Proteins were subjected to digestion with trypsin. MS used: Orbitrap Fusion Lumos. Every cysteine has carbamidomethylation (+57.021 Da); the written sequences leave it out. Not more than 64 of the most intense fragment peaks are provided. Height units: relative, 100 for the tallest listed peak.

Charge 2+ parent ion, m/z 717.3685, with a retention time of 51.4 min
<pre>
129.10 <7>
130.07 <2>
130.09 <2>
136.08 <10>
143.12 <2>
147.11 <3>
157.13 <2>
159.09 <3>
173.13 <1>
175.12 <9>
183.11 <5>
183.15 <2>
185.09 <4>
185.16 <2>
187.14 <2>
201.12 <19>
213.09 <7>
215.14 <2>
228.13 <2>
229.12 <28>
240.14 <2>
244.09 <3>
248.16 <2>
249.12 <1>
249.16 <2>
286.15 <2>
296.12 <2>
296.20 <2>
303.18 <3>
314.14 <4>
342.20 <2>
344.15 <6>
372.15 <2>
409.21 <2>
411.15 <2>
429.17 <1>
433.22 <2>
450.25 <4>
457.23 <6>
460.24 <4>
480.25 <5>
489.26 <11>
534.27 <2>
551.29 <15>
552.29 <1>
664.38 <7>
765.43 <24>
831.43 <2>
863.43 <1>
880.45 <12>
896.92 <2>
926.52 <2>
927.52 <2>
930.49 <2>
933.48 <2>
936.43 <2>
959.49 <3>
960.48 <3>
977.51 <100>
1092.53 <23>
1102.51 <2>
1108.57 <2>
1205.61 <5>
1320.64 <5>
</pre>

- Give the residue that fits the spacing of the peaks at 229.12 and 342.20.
  Difference 113.08, in line with leucine or isoleucine (L/I) (residue mass 113.08).

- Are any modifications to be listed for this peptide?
  None to report.

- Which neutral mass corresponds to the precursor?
  1432.722 Da, calculated as (m/z − 1.00728) × 2.

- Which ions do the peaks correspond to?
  {"175.12": "y1", "303.18": "y2", "450.25": "y3", "551.29": "y4", "664.38": "y5", "765.43": "y6", "880.45": "y7", "977.51": "y8", "489.26": "y8++", "1092.53": "y9", "1205.61": "y10", "1320.64": "y11", "229.12": "b2", "342.20": "b3", "457.23": "b4", "286.15": "y2-NH3", "433.22": "y3-NH3", "863.43": "y7-NH3", "959.49": "y8-H2O", "960.48": "y8-NH3", "480.25": "y8-H2O++", "201.12": "a2", "185.09": "internal-DP-CO", "187.14": "internal-TI-CO", "213.09": "internal-DP", "215.14": "internal-TI", "249.12": "internal-TF", "296.12": "internal-PDT-H2O", "314.14": "internal-PDT", "344.15": "internal-DID", "429.17": "internal-DPDT"}

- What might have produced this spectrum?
  LDIDPDTITFQR, 0.99

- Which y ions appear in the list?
  y1, y2, y3, y4, y5, y6, y7, y8, y9, y10 and y11.

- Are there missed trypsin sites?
  No missed sites.

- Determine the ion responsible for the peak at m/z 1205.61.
  m/z: 1205.61 | Ion: y10 | Description: the last 10 residues (IDPDTITFQR), charge 1+